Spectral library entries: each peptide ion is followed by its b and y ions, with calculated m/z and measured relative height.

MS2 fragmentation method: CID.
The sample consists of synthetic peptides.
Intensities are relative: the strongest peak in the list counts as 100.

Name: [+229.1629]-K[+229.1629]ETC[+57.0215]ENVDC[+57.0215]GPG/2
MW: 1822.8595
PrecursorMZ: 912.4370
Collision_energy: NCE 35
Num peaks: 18
390.144 2 y4
505.171 1 y5
587.428 3 b1
610.821 19 b6++
660.355 17 b7++
716.471 6 b2
718.282 100 y7
797.884 33 b9++
817.518 6 b3
826.395 52 b10++
874.921 14 b11++
977.549 2 b4
1106.592 5 b5
1220.635 5 b6
1319.703 8 b7
1434.730 8 b8
1594.760 2 b9
1651.782 2 b10

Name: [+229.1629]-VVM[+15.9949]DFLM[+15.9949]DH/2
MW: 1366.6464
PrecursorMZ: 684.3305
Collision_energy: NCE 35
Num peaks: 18
271.104 43 y2
329.239 24 b1
397.163 2 y6++
418.139 35 y3
428.307 21 b2
470.681 4 y7++
520.215 8 y8++
531.223 24 y4
575.342 21 b3
678.292 61 y5
690.369 72 b4
793.319 10 y6
837.438 46 b5
940.354 9 y7
950.522 81 b6
1039.422 15 y8
1097.557 50 b7
1212.584 100 b8

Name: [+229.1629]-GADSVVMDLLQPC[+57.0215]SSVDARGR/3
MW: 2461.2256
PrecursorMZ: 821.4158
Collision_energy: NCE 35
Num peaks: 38
230.143 6 y4++
287.192 2 b1
358.229 2 b2
380.707 1 y7++
388.242 1 y3
424.223 2 y8++
459.279 22 y4
473.256 25 b3
504.238 2 y9++
552.764 21 y10++
560.288 8 b4
574.306 4 y5
616.794 3 y11++
659.356 30 b5
673.374 6 y6
729.878 100 y13++
758.425 34 b6
760.406 6 y7
787.391 9 y14++
847.438 2 y8
852.911 4 y15++
889.465 10 b7
902.446 5 y16++
951.980 3 y17++
995.496 45 y18++
1004.492 77 b8
1007.469 4 y9
1053.009 5 y19++
1088.528 17 y20++
1104.521 22 y10
1116.053 7 b19++
1117.576 21 b9
1144.564 17 b20++
1230.660 11 b10
1232.580 3 y11
1345.664 1 y12
1358.719 16 b11
1458.748 2 y13

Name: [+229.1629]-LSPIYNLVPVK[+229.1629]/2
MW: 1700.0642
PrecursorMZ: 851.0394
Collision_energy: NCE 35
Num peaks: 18
343.254 10 b1
376.276 21 y1
430.286 16 b2
475.344 2 y2
572.397 100 y3
640.423 9 b4
671.465 15 y4
679.916 1 y10++
784.549 4 y5
803.486 6 b5
898.592 5 y6
917.529 6 b6
1030.613 13 b7
1061.656 4 y7
1129.682 35 b8
1271.792 7 y9
1325.803 2 b10
1358.824 3 y10

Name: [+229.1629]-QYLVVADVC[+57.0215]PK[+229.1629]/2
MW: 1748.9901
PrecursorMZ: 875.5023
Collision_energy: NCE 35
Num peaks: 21
358.229 21 b1
376.276 16 y1
473.328 77 y2
521.292 34 b2
615.360 6 y9++
633.359 34 y3
634.376 68 b3
732.428 84 y4
733.445 100 b4
832.513 58 b5
847.455 36 y5
903.550 29 b6
918.492 54 y6
1017.560 63 y7
1018.577 98 b7
1116.628 36 y8
1117.646 39 b8
1229.713 18 y9
1277.676 27 b9
1374.729 2 b10
1392.776 20 y10

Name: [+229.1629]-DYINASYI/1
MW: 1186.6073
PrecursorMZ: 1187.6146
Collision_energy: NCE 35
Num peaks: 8
345.197 11 b1
508.260 40 b2
621.345 52 b3
735.387 87 b4
806.425 92 b5
843.425 1 y7
893.457 100 b6
1056.520 58 b7

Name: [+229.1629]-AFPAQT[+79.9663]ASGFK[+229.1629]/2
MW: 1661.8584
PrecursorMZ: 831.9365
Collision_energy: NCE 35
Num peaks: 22
301.207 20 b1
376.276 26 y1
448.276 59 b2
523.344 5 y2
524.257 2 y7++
545.328 6 b3
559.776 5 y8++
580.366 16 y3
608.302 3 y9++
616.366 12 b4
667.398 20 y4
681.836 11 y10++
738.435 100 y5
744.424 22 b5
919.449 3 y6
996.475 2 b7
1083.507 2 b8
1118.544 17 y8
1140.529 2 b9
1215.597 36 y9
1287.597 11 b10
1362.666 4 y10

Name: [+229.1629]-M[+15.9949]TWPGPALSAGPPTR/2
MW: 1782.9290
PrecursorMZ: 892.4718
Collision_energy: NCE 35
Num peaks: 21
377.206 4 b1
470.272 2 y4
478.253 7 b2
527.294 3 y5
560.809 2 y12++
598.331 2 y6
653.849 1 y13++
664.333 21 b3
685.363 4 y7
798.447 2 y8
818.407 4 b5
966.537 7 y10
986.497 2 b7
1023.558 9 y11
1099.581 2 b8
1120.611 100 y12
1186.613 1 b9
1257.650 2 b10
1306.690 13 y13
1314.671 3 b11
1407.738 12 y14

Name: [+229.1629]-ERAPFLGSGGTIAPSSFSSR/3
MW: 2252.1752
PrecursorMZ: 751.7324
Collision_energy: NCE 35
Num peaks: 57
258.161 2 b2++
342.206 1 b4++
349.183 2 y3
359.213 4 b1
384.188 8 y7++
415.740 4 b5++
419.706 3 y8++
472.282 7 b6++
476.248 2 y9++
496.251 4 y4
500.793 7 b7++
515.314 4 b2
526.772 2 y10++
544.309 15 b8++
555.283 2 y11++
572.819 13 b9++
583.283 9 y5
583.794 3 y12++
586.351 4 b3
601.330 17 b10++
627.310 1 y13++
651.854 97 b11++
655.820 2 y14++
670.315 13 y6
683.404 6 b4
708.396 100 b12++
712.362 3 y15++
743.914 18 b13++
767.368 97 y7
785.897 2 y16++
792.441 3 b14++
830.472 6 b5
834.423 3 y17++
835.957 3 b15++
838.405 70 y8
869.942 1 y18++
879.473 5 b16++
943.556 9 b6
947.992 8 y19++
951.489 27 y9
953.007 12 b17++
996.523 5 b18++
1000.578 6 b7
1040.039 8 b19++
1052.537 6 y10
1087.610 3 b8
1109.559 6 y11
1144.631 3 b9
1166.580 7 y12
1201.653 4 b10
1253.612 2 y13
1302.700 6 b11
1310.634 5 y14
1415.784 3 b12
1423.718 1 y15
1486.822 4 b13
1667.839 1 y17

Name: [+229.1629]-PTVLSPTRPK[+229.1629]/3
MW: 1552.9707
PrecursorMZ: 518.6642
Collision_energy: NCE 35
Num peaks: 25
188.642 4 y1++
237.168 7 y2++
315.218 6 y3++
327.223 2 b1
365.742 4 y4++
376.276 21 y1
414.269 13 y5++
428.271 8 b2
457.785 13 y6++
473.328 100 y2
514.327 1 y7++
527.339 25 b3
541.332 45 b8++
563.861 13 y8++
589.858 9 b9++
614.385 16 y9++
629.430 1 y3
640.423 35 b4
727.455 48 b5
730.477 2 y4
827.530 8 y5
914.562 8 y6
925.556 3 b7
1027.646 7 y7
1126.715 1 y8

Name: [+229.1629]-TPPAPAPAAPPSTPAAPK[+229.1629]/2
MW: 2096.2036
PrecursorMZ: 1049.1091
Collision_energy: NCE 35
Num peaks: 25
331.218 2 b1
376.276 2 y1
473.328 19 y2
544.366 3 y3
547.824 3 y9++
596.361 6 b4
667.388 1 y12++
712.456 11 y5
751.432 2 y14++
764.450 6 b6
813.503 2 y6
861.503 2 b7
884.004 100 y17++
900.535 2 y7
932.540 5 b8
997.588 2 y8
1003.577 19 b9
1094.641 30 y9
1165.678 4 y10
1333.768 10 y12
1385.763 5 b13
1501.858 8 y14
1553.853 2 b15
1624.890 8 b16
1767.000 3 y17